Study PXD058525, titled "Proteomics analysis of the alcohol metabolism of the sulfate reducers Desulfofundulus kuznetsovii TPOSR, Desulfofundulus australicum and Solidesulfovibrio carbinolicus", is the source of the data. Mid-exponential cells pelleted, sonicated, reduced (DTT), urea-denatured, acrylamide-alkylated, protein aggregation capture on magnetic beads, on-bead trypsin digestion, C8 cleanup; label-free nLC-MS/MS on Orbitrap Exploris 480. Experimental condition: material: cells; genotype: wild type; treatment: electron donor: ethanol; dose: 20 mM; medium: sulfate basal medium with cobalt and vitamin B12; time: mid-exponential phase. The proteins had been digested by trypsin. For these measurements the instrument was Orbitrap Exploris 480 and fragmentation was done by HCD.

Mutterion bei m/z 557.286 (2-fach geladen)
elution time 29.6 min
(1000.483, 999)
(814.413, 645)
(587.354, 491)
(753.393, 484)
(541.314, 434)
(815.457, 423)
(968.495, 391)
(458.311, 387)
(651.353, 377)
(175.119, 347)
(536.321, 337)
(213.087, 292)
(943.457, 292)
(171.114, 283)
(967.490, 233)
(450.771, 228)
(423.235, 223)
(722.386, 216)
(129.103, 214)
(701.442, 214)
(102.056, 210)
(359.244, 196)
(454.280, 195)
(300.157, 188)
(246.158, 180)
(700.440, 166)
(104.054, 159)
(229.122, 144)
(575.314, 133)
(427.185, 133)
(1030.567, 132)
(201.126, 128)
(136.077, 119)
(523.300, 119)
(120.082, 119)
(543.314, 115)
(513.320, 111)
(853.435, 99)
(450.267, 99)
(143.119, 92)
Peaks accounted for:
* 175.119 = y1 +R
* 423.235 = y3 +FT
* 536.321 = y4 +L
* 651.353 = y5 +D
* 814.413 = y6 +Y
* 943.457 = y7 +E
* 1000.483 = y8 +G
* 171.114 = b2 +LG
* 300.157 = b3 +E
* 143.119 = a2
* 102.056 = E immonium
* 120.082 = F immonium
* 136.077 = Y immonium
Suggested sequence: LGEYDLFTR [near certain, 99%]
Modifications: none
Elemental formula: C51H76N12O16
Monoisotopic mass: 1112.5502 Da
Cleavages seen: 7 of 8
Observed mass: 1112.557 Da
Order taken from the database: F7-T8
Probable co-eluting peptide: RSPLSPDVDLEVLAR, charge 3, m/z 556.31; its peaks: y2 246.158, y3 359.244, b4 454.280, y4 458.311, b5 541.314, y5 587.354, y6 700.440, b7 753.393, b9 967.490